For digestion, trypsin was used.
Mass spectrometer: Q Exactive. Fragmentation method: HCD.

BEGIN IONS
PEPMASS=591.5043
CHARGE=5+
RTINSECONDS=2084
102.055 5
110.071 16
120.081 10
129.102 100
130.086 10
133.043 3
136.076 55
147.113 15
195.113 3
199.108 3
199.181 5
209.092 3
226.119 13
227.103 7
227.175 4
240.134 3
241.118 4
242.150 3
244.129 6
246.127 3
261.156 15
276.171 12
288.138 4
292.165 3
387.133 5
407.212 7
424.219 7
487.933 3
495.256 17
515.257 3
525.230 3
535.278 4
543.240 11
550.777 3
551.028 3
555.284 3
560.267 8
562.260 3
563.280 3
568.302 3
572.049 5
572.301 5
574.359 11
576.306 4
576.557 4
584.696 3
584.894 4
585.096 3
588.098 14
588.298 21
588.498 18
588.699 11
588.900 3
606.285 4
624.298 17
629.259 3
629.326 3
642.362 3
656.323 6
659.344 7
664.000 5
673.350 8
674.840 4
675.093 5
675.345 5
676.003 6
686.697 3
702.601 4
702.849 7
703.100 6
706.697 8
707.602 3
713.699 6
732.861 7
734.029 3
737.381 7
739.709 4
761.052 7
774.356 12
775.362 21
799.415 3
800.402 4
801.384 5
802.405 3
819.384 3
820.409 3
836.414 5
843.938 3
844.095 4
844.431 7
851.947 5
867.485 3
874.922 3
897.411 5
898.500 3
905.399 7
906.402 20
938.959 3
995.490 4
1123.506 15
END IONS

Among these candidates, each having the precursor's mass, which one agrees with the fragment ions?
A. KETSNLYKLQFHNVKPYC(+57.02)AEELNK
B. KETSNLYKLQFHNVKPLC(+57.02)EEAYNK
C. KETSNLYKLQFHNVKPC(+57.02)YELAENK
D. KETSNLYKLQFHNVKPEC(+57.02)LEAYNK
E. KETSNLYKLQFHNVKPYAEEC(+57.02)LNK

It is D, KETSNLYKLQFHNVKPEC(+57.02)LEAYNK. Ion types: b and y; matched: 19 for A, 24 for B, 19 for C, 26 for D and 19 for E.

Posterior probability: 0.99
Annotated peaks:
102.055,imm. E
110.071,imm. H
120.081,imm. F
129.102,y1-H2O
130.086,y1-NH3
133.043,imm. C(cam)
136.076,imm. Y
147.113,y1
199.108,internal-PE-CO
209.092,internal-PE-H2O
227.103,internal-PE
240.134,b2-H2O
241.118,b2-NH3
242.150,internal-LQ
244.129,y2-NH3
261.156,y2
292.165,internal-YK
387.133,internal-PEC(+57.02)
424.219,y3
495.256,y4
535.278,b13+++
543.240,b5-NH3
560.267,b5
562.260,y9++
568.302,b14+++
588.098,prec-NH3^5
588.298,prec-NH3^5 isotope
588.498,prec-NH3^5 2nd isotope
588.699,prec-NH3^5 3rd isotope
606.285,y5-H2O
624.298,y5
629.259,internal-PEC(+57.02)LE
656.323,b6-NH3
664.000,y16+++
673.350,b6
706.697,y17+++
732.861,y12++
737.381,y6
739.709,b18+++
761.052,y18+++
801.384,y13++
819.384,b7-NH3
820.409,b20+++
836.414,b7
844.095,b21+++
844.431,b21+++ isotope
851.947,b14++
874.922,y14++
897.411,y7
938.959,y15++
995.490,y16++
1123.506,y9